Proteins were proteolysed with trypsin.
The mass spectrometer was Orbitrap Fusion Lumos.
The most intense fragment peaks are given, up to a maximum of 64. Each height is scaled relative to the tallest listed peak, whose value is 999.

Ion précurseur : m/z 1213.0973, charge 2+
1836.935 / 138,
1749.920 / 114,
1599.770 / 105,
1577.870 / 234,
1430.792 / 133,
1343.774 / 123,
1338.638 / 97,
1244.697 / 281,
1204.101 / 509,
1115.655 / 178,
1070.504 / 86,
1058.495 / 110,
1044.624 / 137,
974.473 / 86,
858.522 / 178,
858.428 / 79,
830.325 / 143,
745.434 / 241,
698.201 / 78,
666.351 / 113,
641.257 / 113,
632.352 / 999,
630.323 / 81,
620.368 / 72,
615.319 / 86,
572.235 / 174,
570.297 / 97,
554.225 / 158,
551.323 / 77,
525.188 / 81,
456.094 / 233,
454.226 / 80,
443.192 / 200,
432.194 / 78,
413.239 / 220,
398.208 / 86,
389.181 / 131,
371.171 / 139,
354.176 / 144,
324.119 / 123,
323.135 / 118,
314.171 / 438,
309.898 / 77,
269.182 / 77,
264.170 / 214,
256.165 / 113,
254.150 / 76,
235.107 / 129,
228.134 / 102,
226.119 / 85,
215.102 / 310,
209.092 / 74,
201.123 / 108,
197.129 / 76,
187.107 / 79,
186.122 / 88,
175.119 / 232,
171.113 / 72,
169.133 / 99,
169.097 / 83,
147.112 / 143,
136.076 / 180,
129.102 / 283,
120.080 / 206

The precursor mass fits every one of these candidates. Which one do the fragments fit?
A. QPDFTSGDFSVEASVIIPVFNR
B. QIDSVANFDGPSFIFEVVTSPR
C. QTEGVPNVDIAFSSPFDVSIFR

(A)
Totals of matched b and y ions: 13 for A, 1 for B and 1 for C.

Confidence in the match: 90%
Identified fragments:
immonium F 120.080
SV-H2O internal 169.097
PV-CO internal 169.133
y1 175.119
SV internal 187.107
PV internal 197.129
b2-NH3 209.092
b2 226.119
FS internal 235.107
b3-H2O 323.135
b3-NH3 324.119
b5-NH3 572.235
y5-NH3 615.319
y5 632.352
y6 745.434
b8-H2O 830.325
y7 858.522
y9 1044.624
y10 1115.655
precursor-H2O^2 1204.101
y11 1244.697
y12 1343.774
y13 1430.792
y14 1577.870
y16 1749.920
y17 1836.935